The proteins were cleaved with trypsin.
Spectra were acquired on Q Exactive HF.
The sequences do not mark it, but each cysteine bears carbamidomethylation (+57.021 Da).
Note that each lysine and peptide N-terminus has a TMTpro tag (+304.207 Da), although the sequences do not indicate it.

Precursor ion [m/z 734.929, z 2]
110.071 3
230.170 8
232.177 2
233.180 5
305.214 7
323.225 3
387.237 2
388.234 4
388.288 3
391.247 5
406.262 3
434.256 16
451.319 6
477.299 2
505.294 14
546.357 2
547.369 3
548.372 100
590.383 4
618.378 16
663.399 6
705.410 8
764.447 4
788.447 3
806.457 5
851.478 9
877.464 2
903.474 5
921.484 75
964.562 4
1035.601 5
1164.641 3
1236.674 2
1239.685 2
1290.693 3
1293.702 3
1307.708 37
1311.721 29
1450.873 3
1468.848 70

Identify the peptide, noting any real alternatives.
EALSTDPK
Conf.: very high

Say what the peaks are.
y1 at 451.319, y2 at 548.372, y3 at 663.399, y4 at 764.447, y5 at 851.478, y6 at 964.562, y7 at 1035.601, b1 at 434.256, b2 at 505.294, b3 at 618.378, b4 at 705.410, b5 at 806.457, b6 at 921.484, b5-H2O at 788.447, b6-H2O at 903.474, a1 at 406.262, a2 at 477.299, a3 at 590.383, precursor at 1468.848, whole tag at 305.214